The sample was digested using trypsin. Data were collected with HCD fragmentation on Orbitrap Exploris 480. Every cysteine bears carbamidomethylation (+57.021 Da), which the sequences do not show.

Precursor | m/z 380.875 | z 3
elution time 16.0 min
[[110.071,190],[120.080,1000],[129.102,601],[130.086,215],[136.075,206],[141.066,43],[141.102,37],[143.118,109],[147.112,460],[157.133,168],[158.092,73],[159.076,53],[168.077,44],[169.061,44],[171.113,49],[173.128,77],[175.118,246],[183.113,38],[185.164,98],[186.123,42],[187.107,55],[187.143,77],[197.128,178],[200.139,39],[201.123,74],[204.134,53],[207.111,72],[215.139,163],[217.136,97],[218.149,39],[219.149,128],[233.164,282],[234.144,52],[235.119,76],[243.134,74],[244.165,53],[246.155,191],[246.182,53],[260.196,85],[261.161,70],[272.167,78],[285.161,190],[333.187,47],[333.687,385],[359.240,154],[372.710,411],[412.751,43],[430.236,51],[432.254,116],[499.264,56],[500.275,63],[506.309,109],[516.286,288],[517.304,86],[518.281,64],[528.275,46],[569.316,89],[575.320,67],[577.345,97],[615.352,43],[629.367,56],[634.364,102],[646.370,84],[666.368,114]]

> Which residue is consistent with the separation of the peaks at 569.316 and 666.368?
The two peaks differ by 97.052; this matches proline (P), residue mass 97.053.

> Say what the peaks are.
175.118 is y_1 | 432.254 is y_3 | 569.316 is y_4 | 285.161 is y_4^2 | 666.368 is y_5 | 333.687 is y_5^2 | 261.161 is b_2 | 158.092 is y_1-NH3 | 233.164 is a_2 | 110.071 is imm. H | 120.080 is imm. F

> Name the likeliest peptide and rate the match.
FIVDPHKER
Estimated confidence: 0.95